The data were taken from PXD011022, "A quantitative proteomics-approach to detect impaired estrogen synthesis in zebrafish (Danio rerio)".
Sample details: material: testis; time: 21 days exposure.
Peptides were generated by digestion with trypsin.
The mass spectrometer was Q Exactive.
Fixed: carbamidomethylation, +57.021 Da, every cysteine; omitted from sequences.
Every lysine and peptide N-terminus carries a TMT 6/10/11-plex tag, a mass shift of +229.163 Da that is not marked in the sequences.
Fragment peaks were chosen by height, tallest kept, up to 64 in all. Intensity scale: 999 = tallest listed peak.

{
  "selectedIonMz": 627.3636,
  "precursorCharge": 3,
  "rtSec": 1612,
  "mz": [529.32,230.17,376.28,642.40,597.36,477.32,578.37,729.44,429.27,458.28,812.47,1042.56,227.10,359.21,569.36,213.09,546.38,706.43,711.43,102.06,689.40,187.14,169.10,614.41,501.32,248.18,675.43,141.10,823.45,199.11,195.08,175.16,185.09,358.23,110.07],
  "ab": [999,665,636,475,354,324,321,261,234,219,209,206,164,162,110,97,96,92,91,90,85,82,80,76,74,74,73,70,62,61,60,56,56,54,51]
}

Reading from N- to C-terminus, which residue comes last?
Lysine [K].

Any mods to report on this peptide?
No modification to report.

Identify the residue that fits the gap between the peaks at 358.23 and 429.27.
For a gap of 71.04, the match is alanine (A), with residue mass 71.04.

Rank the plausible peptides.
AGAPAPETPAIEAVK
Estimated confidence: highly likely
Next best: none in contention

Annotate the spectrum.
mz,ion
102.06,E immonium
230.17,intact tag
358.23,b2
376.28,y1
429.27,b3
529.32,y8^2
546.38,y3
569.36,a5
597.36,b5
675.43,y4
823.45,b7
Likely co-fragmented peptide: EVAISTETIQTTK, charge 3, m/z 627.03; its peaks: b2 458.28, y2 477.32, y3 578.37, b4 642.40, y4 706.43, b5 729.44